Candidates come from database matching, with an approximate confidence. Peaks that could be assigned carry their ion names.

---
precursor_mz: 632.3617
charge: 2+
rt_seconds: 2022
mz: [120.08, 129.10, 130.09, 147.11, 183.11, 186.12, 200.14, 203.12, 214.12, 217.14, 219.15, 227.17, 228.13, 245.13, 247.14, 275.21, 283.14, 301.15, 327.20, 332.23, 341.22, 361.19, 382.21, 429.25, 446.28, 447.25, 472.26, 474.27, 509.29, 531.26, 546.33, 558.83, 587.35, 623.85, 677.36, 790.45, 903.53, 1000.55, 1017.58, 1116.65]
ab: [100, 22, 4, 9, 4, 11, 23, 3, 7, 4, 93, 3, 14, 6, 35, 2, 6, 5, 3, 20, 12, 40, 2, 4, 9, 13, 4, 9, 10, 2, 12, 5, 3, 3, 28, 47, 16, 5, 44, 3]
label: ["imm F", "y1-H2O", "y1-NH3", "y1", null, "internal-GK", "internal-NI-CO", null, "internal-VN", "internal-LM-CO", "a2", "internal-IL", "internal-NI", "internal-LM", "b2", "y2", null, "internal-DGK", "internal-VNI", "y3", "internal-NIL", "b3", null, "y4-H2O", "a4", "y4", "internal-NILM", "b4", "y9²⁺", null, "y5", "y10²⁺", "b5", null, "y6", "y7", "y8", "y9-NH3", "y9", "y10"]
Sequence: FVNILMVDGKK (prob. 0.99)
Modifications: none; Bonds covered: 10 of 10; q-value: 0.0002; Observed mass: 1262.709 Da

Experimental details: Experimental condition: method: data-dependent acquisition. Protein digestion was performed with trypsin. Method used for fragmentation: HCD.